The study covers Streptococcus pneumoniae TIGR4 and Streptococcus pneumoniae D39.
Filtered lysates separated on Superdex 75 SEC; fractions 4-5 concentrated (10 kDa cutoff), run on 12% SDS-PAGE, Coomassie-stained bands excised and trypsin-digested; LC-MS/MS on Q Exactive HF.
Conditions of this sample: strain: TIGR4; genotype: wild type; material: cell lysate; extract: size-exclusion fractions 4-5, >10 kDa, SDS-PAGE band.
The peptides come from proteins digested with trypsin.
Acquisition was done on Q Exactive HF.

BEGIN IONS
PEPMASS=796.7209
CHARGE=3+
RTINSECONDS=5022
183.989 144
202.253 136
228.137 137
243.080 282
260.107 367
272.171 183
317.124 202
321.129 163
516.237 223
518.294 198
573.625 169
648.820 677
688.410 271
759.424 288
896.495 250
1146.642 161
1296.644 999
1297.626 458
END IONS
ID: MQGFDTLWLPGMDHAGIATQAK
Match confidence: strong
Chemical formula: C106H162N28O31S2 | Calculated monoisotopic mass: 2387.1402 Da | Share of listed intensity explained: 67% | Backbone bonds with an ion: 7 of 21 | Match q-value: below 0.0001 | Neutral mass: 2387.141 Da | Order not fixed by the main ion series: M1-Q2, F4-L9, P10-D13, G16-I17, A18-K22
Identified fragments: 243.080 -> b2-NH3 | 260.107 -> b2 | 317.124 -> b3 | 518.294 -> y5 | 648.820 -> y13++ | 688.410 -> y7 | 759.424 -> y8 | 896.495 -> y9 | 1296.644 -> y13